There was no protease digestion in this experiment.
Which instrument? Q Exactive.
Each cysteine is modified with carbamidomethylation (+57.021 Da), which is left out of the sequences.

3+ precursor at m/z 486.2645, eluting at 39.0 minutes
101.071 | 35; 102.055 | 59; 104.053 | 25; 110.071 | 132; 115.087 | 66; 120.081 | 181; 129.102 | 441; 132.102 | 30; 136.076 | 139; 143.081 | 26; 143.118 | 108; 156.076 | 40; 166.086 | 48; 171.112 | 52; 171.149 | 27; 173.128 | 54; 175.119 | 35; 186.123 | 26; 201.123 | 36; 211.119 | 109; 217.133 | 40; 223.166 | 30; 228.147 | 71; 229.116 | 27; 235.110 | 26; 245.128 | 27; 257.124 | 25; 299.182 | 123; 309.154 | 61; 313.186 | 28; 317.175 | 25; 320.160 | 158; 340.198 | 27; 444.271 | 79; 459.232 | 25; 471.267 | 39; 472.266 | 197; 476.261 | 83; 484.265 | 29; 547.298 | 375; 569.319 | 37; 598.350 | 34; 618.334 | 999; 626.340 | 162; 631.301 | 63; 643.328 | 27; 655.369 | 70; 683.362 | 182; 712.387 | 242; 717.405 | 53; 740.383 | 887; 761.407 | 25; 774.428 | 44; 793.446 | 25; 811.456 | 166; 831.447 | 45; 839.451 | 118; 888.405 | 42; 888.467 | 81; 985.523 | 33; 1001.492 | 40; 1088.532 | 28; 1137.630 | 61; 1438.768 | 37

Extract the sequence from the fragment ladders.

The precursor at m/z 486.2645 with charge 3+ has a neutral mass of 1455.772 Da.

In the y series, reading runs from the C-terminus and begins at water plus a proton (19.018):
y1 166.086: +147.068 = F
y3 320.160: +154.074 = perhaps G + P (order unknown)
y4 476.261: +156.101 = R
y5 547.298: +71.037 = A
y6 618.334: +71.036 = A
y7 717.405: +99.071 = V
y8 774.428: +57.023 = G
y9 831.447: +57.019 = G
y10 888.467: +57.020 = G
y11 985.523: +97.056 = P
Last y ion to whole peptide (MH+): 471.26 = an unassigned stretch

Reading the b ions from the N-terminus, with a proton (1.007) as the start:
b2 228.147: +227.140 = perhaps A + R, or L/I + N, or Q + V (order unknown)
b4 472.266: +244.119 = perhaps F + P, or L/I + M (order unknown)
b5 569.319: +97.053 = P
b6 626.340: +57.021 = G
b7 683.362: +57.022 = G
b8 740.383: +57.021 = G
b9 839.451: +99.068 = V
b 1137.630: +298.179 = an unassigned stretch
From the final b ion to the whole peptide (MH+ minus water): 301.14 = an unassigned stretch

These steps get as far as <227.140><244.119>PGGGVAAR<154.074>F, leaving the gaps open.

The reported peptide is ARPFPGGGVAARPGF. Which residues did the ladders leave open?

The gap of 227.140 is AR, calculated 227.138.
The gap of 244.119 is PF, calculated 244.121.
The gap of 154.074 is PG, calculated 154.074.
Total: 1455.774 Da calculated, 1455.772 Da from the precursor.

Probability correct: 99%
Peak assignments:
115.087 → int AA-CO
120.081 → imm(F)
143.081 → int AA
143.118 → int VA-CO
166.086 → y1
171.112 → int VA
211.119 → b2-NH3
217.133 → int PF-CO
228.147 → b2
245.128 → int PF
299.182 → int AAR
320.160 → y3
444.271 → a4
459.232 → y4-NH3
472.266 → b4
476.261 → y4
547.298 → y5
569.319 → b5
598.350 → a6
618.334 → y6
626.340 → b6
655.369 → a7
683.362 → b7
712.387 → a8
717.405 → y7
740.383 → b8
774.428 → y8
811.456 → a9
831.447 → y9
839.451 → b9
888.467 → y10
985.523 → y11
1137.630 → b12